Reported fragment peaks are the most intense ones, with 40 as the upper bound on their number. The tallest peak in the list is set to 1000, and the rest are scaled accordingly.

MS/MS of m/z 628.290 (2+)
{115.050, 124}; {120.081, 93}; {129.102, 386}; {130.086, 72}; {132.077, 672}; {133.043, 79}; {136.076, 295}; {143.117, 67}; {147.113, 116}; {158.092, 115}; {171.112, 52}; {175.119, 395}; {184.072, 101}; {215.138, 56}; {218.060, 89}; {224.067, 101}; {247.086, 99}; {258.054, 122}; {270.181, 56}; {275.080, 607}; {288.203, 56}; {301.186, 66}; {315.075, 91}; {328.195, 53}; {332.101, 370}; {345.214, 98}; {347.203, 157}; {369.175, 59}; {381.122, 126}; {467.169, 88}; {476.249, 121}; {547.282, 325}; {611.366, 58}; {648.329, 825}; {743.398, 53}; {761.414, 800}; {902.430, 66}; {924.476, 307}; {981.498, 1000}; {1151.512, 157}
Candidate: NC(cam)GYLTAETAR 0.99
PTMs: carbamidomethylation on C2
Calculated mass: 1254.5663 Da
Order taken from the database: N1-C2, T9-A10
Fragment matches: immonium C(cam) 133.043 | immonium Y 136.076 | y(1)-NH3 158.092 | y(1) 175.119 | internal LT 215.138 | internal C(cam)G 218.060 | a(2) 247.086 | b(2)-NH3 258.054 | b(2) 275.080 | b(3)-NH3 315.075 | b(3) 332.101 | y(3) 347.203 | internal C(cam)GY 381.122 | y(4) 476.249 | y(5) 547.282 | y(6) 648.329 | y(7)-H2O 743.398 | y(7) 761.414 | y(8) 924.476 | y(9) 981.498

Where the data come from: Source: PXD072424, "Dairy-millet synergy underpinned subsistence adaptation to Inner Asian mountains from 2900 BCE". Sample details: organism: Homo sapiens; material: dental calculus; extract: EDTA demineralization, FASP tryptic digest. Cleaved with trypsin. The spectra were recorded on Q Exactive HF.